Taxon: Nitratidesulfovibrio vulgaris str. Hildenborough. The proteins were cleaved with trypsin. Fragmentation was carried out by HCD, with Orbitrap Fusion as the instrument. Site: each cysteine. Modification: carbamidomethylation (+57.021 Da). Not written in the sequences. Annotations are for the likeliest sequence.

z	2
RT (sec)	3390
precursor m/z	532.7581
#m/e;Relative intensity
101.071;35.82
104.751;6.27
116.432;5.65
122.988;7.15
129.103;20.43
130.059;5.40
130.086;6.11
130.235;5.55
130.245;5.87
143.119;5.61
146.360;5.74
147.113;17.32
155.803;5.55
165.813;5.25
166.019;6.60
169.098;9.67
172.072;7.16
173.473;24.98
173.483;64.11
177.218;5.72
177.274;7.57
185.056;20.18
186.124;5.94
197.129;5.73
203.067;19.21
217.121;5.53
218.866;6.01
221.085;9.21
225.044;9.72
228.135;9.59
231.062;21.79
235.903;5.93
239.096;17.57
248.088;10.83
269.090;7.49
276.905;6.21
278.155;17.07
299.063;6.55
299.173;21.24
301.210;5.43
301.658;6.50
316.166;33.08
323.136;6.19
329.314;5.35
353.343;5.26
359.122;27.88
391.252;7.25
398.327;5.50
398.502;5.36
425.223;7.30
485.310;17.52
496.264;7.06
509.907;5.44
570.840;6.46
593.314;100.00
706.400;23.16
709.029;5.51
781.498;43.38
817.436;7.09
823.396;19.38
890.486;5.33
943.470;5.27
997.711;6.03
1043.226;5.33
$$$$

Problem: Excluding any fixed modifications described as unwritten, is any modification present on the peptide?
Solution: Negative.

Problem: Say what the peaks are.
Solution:
147.113 y1
278.155 y2
425.223 y3
496.264 y4
593.314 y5
706.400 y6
231.062 b2
359.122 b3
129.103 y1-H2O
130.086 y1-NH3
817.436 y7-NH3
203.067 a2
316.166 internal PAF
101.071 Q immonium

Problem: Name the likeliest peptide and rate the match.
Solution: DDQLPAFMK
Estimated confidence: high

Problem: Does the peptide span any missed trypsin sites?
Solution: No, none.

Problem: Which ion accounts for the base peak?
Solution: What appears at m/z 593.314 is y5, namely the last 5 residues (PAFMK), charge 1+.

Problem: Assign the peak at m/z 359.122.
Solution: The ion at m/z 359.122 is b3, corresponding to the first 3 residues (DDQ), charge 1+.